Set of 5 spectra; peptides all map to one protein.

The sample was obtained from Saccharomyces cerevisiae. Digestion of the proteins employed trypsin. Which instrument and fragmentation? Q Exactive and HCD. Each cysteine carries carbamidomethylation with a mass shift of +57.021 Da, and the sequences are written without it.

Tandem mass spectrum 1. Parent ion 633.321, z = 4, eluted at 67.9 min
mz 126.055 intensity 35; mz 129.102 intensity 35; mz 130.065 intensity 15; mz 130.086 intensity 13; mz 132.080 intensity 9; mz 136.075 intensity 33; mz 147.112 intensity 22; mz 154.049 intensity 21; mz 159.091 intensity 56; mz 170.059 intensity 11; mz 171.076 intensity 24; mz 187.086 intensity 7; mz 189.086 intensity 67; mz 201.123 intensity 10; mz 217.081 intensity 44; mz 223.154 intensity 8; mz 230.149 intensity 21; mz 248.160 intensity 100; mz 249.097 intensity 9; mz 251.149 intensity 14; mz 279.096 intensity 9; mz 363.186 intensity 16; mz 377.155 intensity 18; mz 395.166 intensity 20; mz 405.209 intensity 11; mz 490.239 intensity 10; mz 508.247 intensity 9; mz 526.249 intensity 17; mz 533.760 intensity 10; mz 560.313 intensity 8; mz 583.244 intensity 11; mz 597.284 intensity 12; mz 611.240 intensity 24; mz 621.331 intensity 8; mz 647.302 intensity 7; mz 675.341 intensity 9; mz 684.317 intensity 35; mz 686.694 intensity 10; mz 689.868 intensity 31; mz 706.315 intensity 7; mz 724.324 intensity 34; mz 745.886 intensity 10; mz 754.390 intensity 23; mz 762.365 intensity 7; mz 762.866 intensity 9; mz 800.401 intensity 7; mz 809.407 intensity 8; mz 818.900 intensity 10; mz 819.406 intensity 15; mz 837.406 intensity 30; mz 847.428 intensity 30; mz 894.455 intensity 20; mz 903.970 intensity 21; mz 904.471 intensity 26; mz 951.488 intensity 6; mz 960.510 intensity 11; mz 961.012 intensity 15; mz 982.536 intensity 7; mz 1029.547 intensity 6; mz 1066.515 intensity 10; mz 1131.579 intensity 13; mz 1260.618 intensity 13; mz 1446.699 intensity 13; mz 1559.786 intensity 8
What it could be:
- SEEQHLLWETNRLPLSAYDTK [99%]
Identified fragments: 147.112 = y1, 248.160 = y2, 363.186 = y3, 526.249 = y4, 597.284 = y5, 684.317 = y6, 894.455 = y8, 689.868 = y12^2+, 754.390 = y13^2+, 847.428 = y14^2+, 903.970 = y15^2+, 960.510 = y16^2+, 217.081 = b2, 611.240 = b5, 724.324 = b6, 837.406 = b7, 762.365 = b12^2+, 818.900 = b13^2+, 129.102 = y1-18, 130.086 = y1-17, 230.149 = y2-18, 706.315 = b6-18, 189.086 = a2, 583.244 = a5, 809.407 = a7, 201.123 = int LS, 223.154 = int HL-28, 251.149 = int HL, 279.096 = int YD, 377.155 = int EQH-18, 395.166 = int EQH, 508.247 = int EQHL, 647.302 = int PLSAYD, 136.075 = Imm-Y, 159.091 = Imm-W, 762.866 = b12^2+ M+1, 819.406 = b13^2+ M+1, 904.471 = y15^2+ M+1, 961.012 = y16^2+ M+1

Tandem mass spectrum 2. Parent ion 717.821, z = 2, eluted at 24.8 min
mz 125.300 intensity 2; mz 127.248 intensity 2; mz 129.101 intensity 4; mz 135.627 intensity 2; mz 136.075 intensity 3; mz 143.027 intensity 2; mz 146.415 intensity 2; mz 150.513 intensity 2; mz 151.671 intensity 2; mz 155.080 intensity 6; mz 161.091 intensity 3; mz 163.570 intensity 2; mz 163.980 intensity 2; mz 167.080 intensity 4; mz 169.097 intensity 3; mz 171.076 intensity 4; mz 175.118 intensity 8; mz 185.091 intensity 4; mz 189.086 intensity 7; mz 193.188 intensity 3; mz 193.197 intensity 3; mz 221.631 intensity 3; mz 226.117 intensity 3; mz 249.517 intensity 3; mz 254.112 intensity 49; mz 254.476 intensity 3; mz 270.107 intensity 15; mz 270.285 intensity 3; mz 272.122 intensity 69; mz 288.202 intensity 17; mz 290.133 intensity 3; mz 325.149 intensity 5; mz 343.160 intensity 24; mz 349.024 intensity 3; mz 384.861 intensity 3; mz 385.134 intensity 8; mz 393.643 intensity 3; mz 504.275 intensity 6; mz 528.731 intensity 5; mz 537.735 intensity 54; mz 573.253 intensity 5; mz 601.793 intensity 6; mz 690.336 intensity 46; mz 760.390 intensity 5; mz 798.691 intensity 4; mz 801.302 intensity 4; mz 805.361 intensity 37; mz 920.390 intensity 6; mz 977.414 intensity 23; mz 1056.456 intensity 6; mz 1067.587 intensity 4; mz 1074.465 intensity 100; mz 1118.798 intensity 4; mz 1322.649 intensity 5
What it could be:
- STTAPGDDGESEIR [99%]
Identified fragments: 175.118 = y1, 288.202 = y2, 504.275 = y4, 690.336 = y6, 805.361 = y7, 920.390 = y8, 977.414 = y9, 1074.465 = y10, 537.735 = y10^2+, 573.253 = y11^2+, 189.086 = b2, 290.133 = b3, 1056.456 = y10-18, 528.731 = y10-18^2+, 171.076 = b2-18, 272.122 = b3-18, 343.160 = b4-18, 161.091 = a2, 155.080 = int PG, 169.097 = int AP, 226.117 = int APG, 270.107 = int PGD, 385.134 = int PGDD

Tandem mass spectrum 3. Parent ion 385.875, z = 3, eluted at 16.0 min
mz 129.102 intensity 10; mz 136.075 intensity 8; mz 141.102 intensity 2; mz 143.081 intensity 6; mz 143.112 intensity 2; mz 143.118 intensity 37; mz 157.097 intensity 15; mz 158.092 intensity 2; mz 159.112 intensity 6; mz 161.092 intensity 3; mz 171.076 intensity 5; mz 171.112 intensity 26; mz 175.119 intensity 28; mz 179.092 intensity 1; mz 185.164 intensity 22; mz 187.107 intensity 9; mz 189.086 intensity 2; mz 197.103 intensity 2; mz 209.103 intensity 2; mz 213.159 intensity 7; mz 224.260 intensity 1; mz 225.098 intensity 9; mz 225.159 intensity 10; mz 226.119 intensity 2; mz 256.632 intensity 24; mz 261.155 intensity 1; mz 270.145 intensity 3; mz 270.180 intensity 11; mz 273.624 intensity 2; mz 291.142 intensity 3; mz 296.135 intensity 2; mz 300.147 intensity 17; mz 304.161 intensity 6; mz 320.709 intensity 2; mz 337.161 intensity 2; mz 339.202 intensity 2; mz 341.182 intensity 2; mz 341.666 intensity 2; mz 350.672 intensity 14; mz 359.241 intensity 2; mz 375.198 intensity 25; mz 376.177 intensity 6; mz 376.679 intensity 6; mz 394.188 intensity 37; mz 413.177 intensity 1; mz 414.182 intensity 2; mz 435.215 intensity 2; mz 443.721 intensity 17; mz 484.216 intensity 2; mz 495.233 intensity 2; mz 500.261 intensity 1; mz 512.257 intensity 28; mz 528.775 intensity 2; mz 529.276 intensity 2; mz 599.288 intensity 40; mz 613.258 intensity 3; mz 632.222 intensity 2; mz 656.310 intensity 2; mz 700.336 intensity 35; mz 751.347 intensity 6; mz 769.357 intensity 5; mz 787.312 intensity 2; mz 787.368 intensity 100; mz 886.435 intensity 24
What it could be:
- VGLVSTSHAER [99%]
Identified fragments: 175.119 = y1, 304.161 = y2, 375.198 = y3, 512.257 = y4, 256.632 = y4^2+, 599.288 = y5, 300.147 = y5^2+, 700.336 = y6, 350.672 = y6^2+, 787.368 = y7, 394.188 = y7^2+, 886.435 = y8, 443.721 = y8^2+, 500.261 = y9^2+, 528.775 = y10^2+, 157.097 = b2, 270.180 = b3, 158.092 = y1-17, 495.233 = y4-17, 291.142 = y5-18^2+, 341.666 = y6-18^2+, 769.357 = y7-18, 129.102 = a2, 143.118 = int GL-28, 159.112 = int VS-28, 161.092 = int ST-28, 171.076 = int ST-18, 171.112 = int GL, 185.164 = int LV-28, 187.107 = int VS, 189.086 = int ST, 197.103 = int SH-28, 209.103 = int HA, 213.159 = int LV, 225.098 = int SH, 296.135 = int SHA, 413.177 = int STSH, 529.276 = y10^2+ M+1

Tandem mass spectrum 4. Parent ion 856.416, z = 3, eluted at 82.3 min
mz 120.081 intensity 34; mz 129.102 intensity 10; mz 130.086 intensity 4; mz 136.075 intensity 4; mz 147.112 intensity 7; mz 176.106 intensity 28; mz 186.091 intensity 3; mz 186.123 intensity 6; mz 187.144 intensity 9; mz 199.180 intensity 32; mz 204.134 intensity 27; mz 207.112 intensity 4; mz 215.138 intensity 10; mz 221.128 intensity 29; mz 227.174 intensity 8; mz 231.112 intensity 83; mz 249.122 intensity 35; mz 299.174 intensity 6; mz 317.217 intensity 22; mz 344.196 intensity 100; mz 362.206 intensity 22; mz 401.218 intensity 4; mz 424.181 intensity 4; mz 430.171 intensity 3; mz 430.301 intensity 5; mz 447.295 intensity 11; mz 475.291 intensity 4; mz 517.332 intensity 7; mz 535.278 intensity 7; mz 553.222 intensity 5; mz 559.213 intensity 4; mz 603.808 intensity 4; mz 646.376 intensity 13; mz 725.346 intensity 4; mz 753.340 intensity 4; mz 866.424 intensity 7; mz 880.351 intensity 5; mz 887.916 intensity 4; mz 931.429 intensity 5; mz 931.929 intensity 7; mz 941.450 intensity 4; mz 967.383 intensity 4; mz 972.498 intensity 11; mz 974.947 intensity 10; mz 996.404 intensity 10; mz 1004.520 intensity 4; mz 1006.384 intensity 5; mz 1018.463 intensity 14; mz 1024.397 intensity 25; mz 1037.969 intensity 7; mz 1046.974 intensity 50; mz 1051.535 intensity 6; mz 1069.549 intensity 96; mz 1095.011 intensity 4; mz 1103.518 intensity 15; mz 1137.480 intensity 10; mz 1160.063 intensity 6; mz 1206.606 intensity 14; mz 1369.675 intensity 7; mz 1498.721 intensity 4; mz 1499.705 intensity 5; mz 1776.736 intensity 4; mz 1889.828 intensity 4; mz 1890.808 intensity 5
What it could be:
- FTLIGSSSFEEYHPPNDESLLGK [99%]
Identified fragments: 147.112 = y1, 204.134 = y2, 317.217 = y3, 430.301 = y4, 517.332 = y5, 646.376 = y6, 972.498 = y9, 1069.549 = y10, 535.278 = y10^2+, 1206.606 = y11, 603.808 = y11^2+, 1369.675 = y12, 1498.721 = y13, 887.916 = y15^2+, 931.429 = y16^2+, 974.947 = y17^2+, 1018.463 = y18^2+, 1046.974 = y19^2+, 1103.518 = y20^2+, 1160.063 = y21^2+, 249.122 = b2, 362.206 = b3, 475.291 = b4, 129.102 = y1-18, 130.086 = y1-17, 186.123 = y2-18, 1051.535 = y10-18, 1037.969 = y19-18^2+, 1095.011 = y20-17^2+, 231.112 = b2-18, 344.196 = b3-18, 221.128 = a2, 447.295 = a4, 187.144 = int TL-28, 199.180 = int LI-28, 215.138 = int TL, 227.174 = int LI, 424.181 = int PPND, 430.171 = int EYH, 553.222 = int PPNDE, 559.213 = int EEYH, 120.081 = Imm-F, 136.075 = Imm-Y, 931.929 = y16^2+ M+1

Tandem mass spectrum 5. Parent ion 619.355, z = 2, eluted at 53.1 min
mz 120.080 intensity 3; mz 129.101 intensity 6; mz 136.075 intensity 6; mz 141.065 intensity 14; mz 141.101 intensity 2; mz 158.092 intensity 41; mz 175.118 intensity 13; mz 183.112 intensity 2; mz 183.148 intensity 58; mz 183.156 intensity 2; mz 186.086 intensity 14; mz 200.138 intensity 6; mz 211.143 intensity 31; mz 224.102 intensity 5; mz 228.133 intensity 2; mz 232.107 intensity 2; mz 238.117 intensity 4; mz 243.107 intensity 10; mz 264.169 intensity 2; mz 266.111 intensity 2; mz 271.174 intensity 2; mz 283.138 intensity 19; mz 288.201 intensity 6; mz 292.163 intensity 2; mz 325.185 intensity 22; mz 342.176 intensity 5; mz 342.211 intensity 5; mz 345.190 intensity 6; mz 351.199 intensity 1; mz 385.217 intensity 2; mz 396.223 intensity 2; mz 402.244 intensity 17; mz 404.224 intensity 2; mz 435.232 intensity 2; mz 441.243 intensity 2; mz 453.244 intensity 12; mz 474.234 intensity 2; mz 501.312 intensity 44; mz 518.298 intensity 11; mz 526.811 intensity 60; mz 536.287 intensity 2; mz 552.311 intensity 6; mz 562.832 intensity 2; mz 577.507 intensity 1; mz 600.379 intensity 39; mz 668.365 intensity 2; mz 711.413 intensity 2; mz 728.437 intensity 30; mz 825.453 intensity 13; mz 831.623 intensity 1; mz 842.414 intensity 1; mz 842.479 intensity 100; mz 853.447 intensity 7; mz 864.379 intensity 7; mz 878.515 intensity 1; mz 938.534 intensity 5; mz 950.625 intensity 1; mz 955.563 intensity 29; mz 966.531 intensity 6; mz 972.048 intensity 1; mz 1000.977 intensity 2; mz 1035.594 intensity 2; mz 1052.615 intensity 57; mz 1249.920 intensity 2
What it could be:
- NAPLNQVVNLR [99%]
Identified fragments: 175.118 = y1, 288.201 = y2, 402.244 = y3, 501.312 = y4, 600.379 = y5, 728.437 = y6, 842.479 = y7, 955.563 = y8, 1052.615 = y9, 526.811 = y9^2+, 186.086 = b2, 283.138 = b3, 396.223 = b4, 271.174 = y2-17, 385.217 = y3-17, 711.413 = y6-17, 825.453 = y7-17, 938.534 = y8-17, 1035.594 = y9-17, 518.298 = y9-17^2+, 266.111 = b3-17, 158.092 = a2, 183.148 = int PL-28, 200.138 = int LN-28, 211.143 = int PL, 228.133 = int LN, 243.107 = int NQ, 325.185 = int PLN, 342.176 = int NQV, 441.243 = int NQVV, 453.244 = int PLNQ, 552.311 = int PLNQV

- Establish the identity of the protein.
  Dolichyl-diphosphooligosaccharide--protein glycosyltransferase subunit 1 (OST1, P41543).

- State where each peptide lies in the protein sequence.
  STTAPGDDGESEIR (100-113), SEEQHLLWETNRLPLSAYDTK (151-171), FTLIGSSSFEEYHPPNDESLLGK (175-197), NAPLNQVVNLR (227-237), VGLVSTSHAER (308-318).

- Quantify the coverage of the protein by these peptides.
  Residues covered: 80; residues in the protein: 476; coverage: 17%.